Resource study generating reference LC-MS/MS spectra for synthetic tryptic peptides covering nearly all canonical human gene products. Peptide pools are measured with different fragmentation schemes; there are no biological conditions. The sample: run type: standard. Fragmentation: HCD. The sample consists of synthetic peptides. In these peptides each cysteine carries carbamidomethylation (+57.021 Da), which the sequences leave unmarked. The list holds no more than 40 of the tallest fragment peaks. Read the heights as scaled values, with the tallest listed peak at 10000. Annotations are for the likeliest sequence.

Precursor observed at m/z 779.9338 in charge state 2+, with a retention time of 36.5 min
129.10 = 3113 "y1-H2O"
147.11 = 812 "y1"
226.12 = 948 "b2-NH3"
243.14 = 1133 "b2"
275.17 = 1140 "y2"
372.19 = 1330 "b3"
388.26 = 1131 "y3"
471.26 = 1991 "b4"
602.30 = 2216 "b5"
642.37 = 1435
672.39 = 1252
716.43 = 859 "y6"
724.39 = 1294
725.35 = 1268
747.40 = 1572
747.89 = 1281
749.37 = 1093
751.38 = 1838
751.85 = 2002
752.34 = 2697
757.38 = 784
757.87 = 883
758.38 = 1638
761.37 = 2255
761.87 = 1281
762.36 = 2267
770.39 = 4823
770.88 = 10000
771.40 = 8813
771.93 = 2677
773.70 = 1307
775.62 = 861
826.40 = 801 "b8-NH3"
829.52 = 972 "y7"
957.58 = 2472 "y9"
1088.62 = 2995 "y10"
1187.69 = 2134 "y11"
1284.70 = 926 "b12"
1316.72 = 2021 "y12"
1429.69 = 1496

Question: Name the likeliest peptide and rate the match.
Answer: NKEVMGALTQVIQK
Assignment confidence: very strong

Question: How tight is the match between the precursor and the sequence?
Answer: The calculated value is m/z 779.9347, and the resulting error is -1.2 ppm.

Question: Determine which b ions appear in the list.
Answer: b2, b3, b4, b5 and b12.